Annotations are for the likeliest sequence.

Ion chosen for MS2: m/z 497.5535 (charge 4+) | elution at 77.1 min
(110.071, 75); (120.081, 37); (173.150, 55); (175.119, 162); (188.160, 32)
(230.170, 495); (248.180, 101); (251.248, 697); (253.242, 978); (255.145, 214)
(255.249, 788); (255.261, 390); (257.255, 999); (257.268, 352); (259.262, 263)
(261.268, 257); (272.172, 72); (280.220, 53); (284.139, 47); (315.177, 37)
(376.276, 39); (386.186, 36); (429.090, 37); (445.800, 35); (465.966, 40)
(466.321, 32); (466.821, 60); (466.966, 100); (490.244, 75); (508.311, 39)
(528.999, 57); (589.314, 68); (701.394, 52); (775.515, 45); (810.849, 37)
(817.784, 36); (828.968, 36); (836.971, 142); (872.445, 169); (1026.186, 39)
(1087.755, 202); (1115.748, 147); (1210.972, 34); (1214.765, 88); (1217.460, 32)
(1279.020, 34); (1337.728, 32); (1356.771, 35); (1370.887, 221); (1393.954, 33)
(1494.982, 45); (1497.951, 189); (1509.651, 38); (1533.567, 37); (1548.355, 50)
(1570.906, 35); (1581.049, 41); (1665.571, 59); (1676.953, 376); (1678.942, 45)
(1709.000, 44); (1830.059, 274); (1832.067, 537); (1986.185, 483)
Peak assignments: 175.119 y1 | 272.172 y2 | 490.244 y4 | 589.314 y5 | 872.445 y7 | 1115.748 b4 | 466.966 b6^3 | 1497.951 b7 | 528.999 b8^3 | 255.145 y2-17 | 386.186 y3-17 | 1087.755 a4 | 230.170 tag ion
Proposed peptide: (+229.16)-K(+229.16)GNK(+229.16)PWVSMPR (fairly confident)
Mods: a TMT 6/10/11-plex tag on the N-terminus, a TMT 6/10/11-plex tag on K1 and a TMT 6/10/11-plex tag on K4 | Precursor mass error: +2.2 ppm | Backbone bonds with an ion: 6 of 10 | Species: Cyprinodon variegatus

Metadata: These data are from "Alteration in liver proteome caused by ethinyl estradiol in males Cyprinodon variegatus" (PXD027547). The analysed material came from Cyprinodon variegatus. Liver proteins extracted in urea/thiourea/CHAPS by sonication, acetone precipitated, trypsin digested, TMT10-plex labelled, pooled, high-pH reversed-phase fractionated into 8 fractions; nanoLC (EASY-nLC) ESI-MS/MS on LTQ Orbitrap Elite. Conditions of this sample: run type: fraction series; material: liver; sex: male; TMT mix: 5 ethinyl estradiol 100 ng/L pools and 5 solvent control (DMSO) pools; time: 7 days exposure. Digestion: trypsin. The instrument in this experiment was LTQ Orbitrap Elite.